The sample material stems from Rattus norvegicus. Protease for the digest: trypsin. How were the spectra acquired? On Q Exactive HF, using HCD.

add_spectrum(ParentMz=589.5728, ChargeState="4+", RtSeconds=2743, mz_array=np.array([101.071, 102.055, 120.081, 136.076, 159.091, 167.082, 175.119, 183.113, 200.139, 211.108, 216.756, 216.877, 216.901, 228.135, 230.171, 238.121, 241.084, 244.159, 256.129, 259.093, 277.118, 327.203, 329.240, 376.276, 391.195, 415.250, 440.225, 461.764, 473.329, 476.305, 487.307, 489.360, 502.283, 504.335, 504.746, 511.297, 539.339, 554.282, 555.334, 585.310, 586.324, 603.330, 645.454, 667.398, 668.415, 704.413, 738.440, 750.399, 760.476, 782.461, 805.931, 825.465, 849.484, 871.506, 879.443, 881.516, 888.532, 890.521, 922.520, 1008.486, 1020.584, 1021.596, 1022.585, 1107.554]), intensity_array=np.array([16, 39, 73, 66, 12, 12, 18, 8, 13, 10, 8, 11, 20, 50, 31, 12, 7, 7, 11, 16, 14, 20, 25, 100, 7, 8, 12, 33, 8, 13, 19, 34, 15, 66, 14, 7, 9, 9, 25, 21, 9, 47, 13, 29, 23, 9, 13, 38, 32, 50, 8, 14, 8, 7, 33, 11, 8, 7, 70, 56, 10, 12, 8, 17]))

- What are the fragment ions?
  imm(Q) = 101.071, imm(E) = 102.055, imm(F) = 120.081, imm(Y) = 136.076, internal VQ-CO = 200.139, internal VQ = 228.135, cleaved tag = 230.171, internal PSA-H2O = 238.121, internal EE-H2O = 241.084, y2-NH3++ = 244.159, internal PSA = 256.129, internal EE = 259.093, internal FE = 277.118, internal VVQ = 327.203, y1 = 376.276, b2 = 415.250, y6++ = 461.764, y2-NH3 = 487.307, b3 = 502.283, y2 = 504.335, y7++ = 511.297, prec-NH3++++ = 585.310, b4 = 603.330, y3 = 667.398, y4 = 738.440, b5 = 750.399, y5 = 825.465, b6 = 879.443, y6 = 922.520, b7 = 1008.486, y7 = 1021.596, b8 = 1107.554

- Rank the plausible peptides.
  [+229.1629]-NASTFEEVVQVPSAYQK[+229.1629]
Match probability: 99%

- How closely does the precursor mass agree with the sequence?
  Error in ppm: +4.1 (calculated m/z 589.5704).

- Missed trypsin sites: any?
  None.

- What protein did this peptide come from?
  Src substrate cortactin (Cttn, Q66HL2), residues 283 to 299; it is shared, with other genes numbering 1.